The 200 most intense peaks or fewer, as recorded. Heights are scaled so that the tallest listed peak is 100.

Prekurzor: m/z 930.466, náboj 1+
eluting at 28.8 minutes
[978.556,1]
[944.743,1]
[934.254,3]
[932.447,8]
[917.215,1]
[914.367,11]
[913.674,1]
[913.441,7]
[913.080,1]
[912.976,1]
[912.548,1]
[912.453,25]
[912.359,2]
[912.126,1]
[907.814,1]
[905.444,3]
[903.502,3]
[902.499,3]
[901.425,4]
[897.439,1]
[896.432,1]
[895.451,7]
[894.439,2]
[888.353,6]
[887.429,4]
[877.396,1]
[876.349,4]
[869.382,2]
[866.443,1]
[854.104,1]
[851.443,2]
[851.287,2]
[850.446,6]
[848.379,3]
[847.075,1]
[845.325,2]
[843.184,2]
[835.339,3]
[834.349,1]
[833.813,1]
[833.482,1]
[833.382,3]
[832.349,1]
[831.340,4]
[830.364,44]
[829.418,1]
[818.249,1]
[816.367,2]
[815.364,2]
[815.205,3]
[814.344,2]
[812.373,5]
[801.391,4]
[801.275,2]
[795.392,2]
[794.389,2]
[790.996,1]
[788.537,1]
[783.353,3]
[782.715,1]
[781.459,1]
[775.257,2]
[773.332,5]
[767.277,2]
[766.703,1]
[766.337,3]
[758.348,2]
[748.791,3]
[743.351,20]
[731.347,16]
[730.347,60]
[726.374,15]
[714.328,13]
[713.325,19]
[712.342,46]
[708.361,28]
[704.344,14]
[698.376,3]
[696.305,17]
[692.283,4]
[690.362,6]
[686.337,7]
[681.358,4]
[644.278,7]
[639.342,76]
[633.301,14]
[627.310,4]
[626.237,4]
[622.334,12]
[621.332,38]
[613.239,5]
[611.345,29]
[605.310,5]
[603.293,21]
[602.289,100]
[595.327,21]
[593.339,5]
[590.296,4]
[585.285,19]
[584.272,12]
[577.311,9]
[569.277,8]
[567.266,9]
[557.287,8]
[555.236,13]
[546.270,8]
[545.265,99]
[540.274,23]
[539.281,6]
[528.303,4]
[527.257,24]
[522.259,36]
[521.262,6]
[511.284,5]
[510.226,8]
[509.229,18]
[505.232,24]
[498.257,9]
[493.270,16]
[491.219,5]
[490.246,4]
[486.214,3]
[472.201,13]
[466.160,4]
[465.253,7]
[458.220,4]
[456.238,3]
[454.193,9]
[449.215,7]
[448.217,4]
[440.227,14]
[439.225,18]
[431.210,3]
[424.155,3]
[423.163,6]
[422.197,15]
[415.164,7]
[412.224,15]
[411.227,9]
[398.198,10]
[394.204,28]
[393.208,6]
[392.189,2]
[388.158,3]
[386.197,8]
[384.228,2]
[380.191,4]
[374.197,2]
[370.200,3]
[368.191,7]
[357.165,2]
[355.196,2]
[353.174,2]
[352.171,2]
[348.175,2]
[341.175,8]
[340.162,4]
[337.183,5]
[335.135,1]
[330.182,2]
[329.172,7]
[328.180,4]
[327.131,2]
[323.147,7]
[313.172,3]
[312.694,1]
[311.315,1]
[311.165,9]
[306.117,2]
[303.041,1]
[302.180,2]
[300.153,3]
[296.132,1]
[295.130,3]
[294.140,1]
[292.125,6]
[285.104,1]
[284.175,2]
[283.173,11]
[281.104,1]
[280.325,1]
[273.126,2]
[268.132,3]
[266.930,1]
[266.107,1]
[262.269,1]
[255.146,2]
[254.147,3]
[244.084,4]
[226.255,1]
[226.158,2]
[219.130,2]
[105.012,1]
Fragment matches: 292.125 is y2 +SW, 448.217 is y4 +GV, 545.265 is y5 +P, 602.289 is y6 +G, 730.347 is y7 +Q, 829.418 is y8 +V, 386.197 is b4, 540.274 is b6 +PG, 639.342 is b7 +V, 726.374 is b8 +S, 527.257 is y5-H2O, 584.272 is y6-H2O, 712.342 is y7-H2O, 713.325 is y7-NH3, 368.191 is b4-H2O, 522.259 is b6-H2O, 621.332 is b7-H2O, 708.361 is b8-H2O, 611.345 is a7, 698.376 is a8, 912.453 is p-H2O, 913.441 is p-NH3, 254.147 is int. PGV, 311.165 is int. GPGV, 340.162 is int. QGPG, 341.175 is int. PGVS, 546.270 is y5 M+1, 603.293 is y6 M+1, 622.334 is b7-H2O M+1, 714.328 is y7-NH3 M+1, 731.347 is y7 M+1
Call: TVQGPGVSW
Match confidence: confident
Monoisotopic mass: 929.4607 Da; Matched intensity: 49%; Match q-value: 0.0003

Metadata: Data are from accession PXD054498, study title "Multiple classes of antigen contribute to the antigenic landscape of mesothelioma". The specimen is from Homo sapiens. Sample conditions: material: pleural effusion cells; clinical group: epithelioid malignant pleural mesothelioma; extract: HLA class I peptides (W6/32 immunoprecipitation). Prep note: protease digestion skipped. These spectra were measured on Bruker Daltonics timsTOF series.